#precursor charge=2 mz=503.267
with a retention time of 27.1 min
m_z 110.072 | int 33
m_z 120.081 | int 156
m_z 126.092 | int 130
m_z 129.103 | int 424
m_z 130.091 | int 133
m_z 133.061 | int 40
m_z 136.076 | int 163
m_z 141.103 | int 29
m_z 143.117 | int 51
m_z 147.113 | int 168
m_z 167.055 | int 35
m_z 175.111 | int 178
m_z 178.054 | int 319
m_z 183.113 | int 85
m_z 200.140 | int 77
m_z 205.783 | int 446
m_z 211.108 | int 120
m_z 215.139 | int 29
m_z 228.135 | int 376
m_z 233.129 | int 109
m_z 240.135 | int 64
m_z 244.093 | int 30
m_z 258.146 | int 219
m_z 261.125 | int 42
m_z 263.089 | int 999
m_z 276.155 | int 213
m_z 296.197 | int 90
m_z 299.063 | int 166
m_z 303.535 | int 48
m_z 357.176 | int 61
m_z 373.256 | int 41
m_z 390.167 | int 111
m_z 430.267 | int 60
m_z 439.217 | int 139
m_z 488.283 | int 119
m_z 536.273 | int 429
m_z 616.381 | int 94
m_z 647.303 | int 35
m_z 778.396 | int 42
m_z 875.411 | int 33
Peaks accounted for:
- 147.11: y1 +K
- 276.16: y2 +E
- 439.22: y3 +Y
- 536.27: y4 +P
- 778.40: y6 +LE
- 228.14: b2 +LN
- 129.10: y1-H2O
- 258.15: y2-H2O
- 647.30: y5-H2O
- 875.41: y7-NH3
- 211.11: b2-NH3
- 200.14: a2
- 357.18: NLE internal
- 390.17: EPY internal
- 136.08: immonium Y
Putative IDs:
1) LNLEPYEK	99%
Formula: C46H72N10O15
Share of listed intensity explained: 43%
Bonds covered: 5 of 7
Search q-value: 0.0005
Species: Pyrococcus furiosus
Order not fixed by the main ion series: L1-N2, L3-E4

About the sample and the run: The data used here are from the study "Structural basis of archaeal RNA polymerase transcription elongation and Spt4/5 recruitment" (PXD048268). The sample material stems from Pyrococcus furiosus. Sample details: material: His-tag affinity eluate from cell lysate; genotype: His-tagged rpoD (RNA polymerase subunit D); treatment: pulldown bait: His-tagged RNA polymerase; time: 12 hours growth; medium: half-strength SME with yeast extract, peptone, pyruvate; setting: 95 °C, anaerobic. The digest was prepared with trypsin. Instrument: Q Exactive HF.